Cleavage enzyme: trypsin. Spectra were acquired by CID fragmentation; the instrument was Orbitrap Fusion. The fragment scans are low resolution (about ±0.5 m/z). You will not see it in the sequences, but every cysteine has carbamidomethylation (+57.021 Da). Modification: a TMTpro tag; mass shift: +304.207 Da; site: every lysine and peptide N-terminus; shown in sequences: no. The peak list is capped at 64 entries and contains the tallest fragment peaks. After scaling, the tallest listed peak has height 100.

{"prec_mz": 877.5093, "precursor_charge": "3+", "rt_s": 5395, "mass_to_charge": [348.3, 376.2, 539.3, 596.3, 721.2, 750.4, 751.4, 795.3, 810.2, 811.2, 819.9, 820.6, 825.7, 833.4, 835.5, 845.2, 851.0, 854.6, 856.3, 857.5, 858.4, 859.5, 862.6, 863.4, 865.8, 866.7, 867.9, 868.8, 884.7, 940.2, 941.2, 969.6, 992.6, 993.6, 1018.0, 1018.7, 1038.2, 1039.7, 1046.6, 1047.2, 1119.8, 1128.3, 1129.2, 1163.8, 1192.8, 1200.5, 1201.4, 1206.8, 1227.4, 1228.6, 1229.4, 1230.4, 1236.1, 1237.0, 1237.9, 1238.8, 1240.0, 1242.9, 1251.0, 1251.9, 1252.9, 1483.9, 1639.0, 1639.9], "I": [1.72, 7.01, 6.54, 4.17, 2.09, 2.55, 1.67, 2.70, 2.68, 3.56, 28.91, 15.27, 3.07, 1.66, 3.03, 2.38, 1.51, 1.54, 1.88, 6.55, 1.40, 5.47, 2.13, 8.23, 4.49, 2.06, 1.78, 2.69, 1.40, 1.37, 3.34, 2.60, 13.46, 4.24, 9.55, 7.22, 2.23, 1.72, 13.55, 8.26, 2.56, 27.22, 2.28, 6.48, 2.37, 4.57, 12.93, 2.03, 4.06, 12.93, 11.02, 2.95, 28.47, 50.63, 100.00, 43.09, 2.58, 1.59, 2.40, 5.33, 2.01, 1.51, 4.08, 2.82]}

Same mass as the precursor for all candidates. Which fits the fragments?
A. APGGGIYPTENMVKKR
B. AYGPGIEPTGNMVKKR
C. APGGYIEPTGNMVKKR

B (AYGPGIEPTGNMVKKR). b and y ions with a match: 6 for A, 17 for B and 12 for C.

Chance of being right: 0.99
Ions assigned:
m/z 1039.7: y3 +KKR
m/z 721.2: y7(2+)
m/z 1639.0: y9 +PT
m/z 941.2: y11(2+) +IE
m/z 969.6: y12(2+) +G
m/z 1018.0: y13(2+) +P
m/z 1046.6: y14(2+) +G
m/z 1128.3: y15(2+) +Y
m/z 376.2: b1 +A
m/z 539.3: b2 +Y
m/z 596.3: b3 +G
m/z 750.4: b5 +PG
m/z 863.4: b6 +I
m/z 992.6: b7 +E
m/z 1228.6: b15(2+)
m/z 1251.9: y5-H2O
m/z 835.5: a6
m/z 819.9: y9(2+) or b15(3+)
m/z 993.6: b7 13C
m/z 1639.9: y9 13C